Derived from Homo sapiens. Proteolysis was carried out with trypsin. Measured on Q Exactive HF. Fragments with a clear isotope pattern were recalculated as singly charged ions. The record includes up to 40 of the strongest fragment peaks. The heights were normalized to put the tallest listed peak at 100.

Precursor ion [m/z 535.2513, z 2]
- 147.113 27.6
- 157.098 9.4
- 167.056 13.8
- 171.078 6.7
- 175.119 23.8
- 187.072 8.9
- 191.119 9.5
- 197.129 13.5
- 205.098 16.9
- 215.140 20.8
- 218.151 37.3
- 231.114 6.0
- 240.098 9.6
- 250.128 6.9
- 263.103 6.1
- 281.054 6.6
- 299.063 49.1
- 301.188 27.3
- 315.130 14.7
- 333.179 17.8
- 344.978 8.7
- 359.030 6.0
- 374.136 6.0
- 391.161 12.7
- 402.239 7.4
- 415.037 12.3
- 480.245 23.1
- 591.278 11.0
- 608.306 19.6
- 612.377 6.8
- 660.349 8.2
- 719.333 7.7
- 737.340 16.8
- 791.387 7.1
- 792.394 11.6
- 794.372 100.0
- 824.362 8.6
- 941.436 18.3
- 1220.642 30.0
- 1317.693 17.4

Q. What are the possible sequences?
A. GAFGEQFDAK
Posterior probability: 99%

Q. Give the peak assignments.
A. y1 (147.113) | int. GE (187.072) | int. FG (205.098) | y2 (218.151) | int. FD (263.103) | int. GEQ (315.130) | y3 (333.179) | int. QFD (391.161) | y4 (480.245) | y5-NH3 (591.278) | y5 (608.306) | y6-H2O (719.333) | y7 (794.372) | y8 (941.436)

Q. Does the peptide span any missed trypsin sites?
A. Zero missed sites.

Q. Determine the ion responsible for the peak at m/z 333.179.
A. The annotation at m/z 333.179 is y3, which stands for the last 3 residues (DAK), charge 1+.